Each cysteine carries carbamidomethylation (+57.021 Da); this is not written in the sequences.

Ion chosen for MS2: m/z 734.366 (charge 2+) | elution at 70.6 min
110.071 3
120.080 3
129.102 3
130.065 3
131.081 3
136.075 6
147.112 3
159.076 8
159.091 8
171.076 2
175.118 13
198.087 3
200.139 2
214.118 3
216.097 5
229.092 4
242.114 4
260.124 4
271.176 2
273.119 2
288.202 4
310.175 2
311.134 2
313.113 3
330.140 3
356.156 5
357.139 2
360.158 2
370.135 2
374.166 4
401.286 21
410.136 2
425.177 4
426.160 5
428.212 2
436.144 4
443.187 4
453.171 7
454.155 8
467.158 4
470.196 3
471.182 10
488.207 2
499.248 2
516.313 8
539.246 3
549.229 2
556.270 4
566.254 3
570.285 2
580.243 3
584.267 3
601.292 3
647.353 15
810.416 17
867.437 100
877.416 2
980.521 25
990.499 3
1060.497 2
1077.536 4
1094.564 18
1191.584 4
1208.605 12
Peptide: TGTNNLGYMDLLR, probability 0.99
Modified residues: none
Formula: C62H102N18O21S
Monoisotopic mass: 1466.7188 Da
Cleavages seen: 11 of 12
From protein: Cullin-associated NEDD8-dissociated protein 1 (CAND1, Q86VP6)
Species: Homo sapiens
Order not fixed by the main ion series: T1-G2
Annotated peaks: 131.081 is a2, 136.075 is Imm-Y, 159.076 is b2, 175.118 is y1, 198.087 is int TN-H2O, 216.097 is int TN, 229.092 is int NN, 242.114 is b3-H2O, 260.124 is b3, 271.176 is y2-NH3, 273.119 is int GTN, 288.202 is y2, 330.140 is int TNN, 356.156 is b4-H2O, 357.139 is b4-NH3, 360.158 is int MDL, 374.166 is b4, 401.286 is y3, 410.136 is int YMD, 467.158 is int GYMD, 470.196 is b5-H2O, 471.182 is b5-NH3, 488.207 is b5, 516.313 is y4, 584.267 is b6-NH3, 601.292 is b6, 647.353 is y5, 810.416 is y6, 867.437 is y7, 980.521 is y8, 1077.536 is y9-NH3, 1094.564 is y9, 1191.584 is y10-NH3, 1208.605 is y10

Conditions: The sample was obtained from Homo sapiens. Sample conditions: clinical group: histologically normal; time: adult; material: B cells; extract: basic reversed-phase peptide fractionation; method: basic reversed-phase fractionation, LTQ Orbitrap Elite; fraction: 17. Spectra were acquired by HCD fragmentation.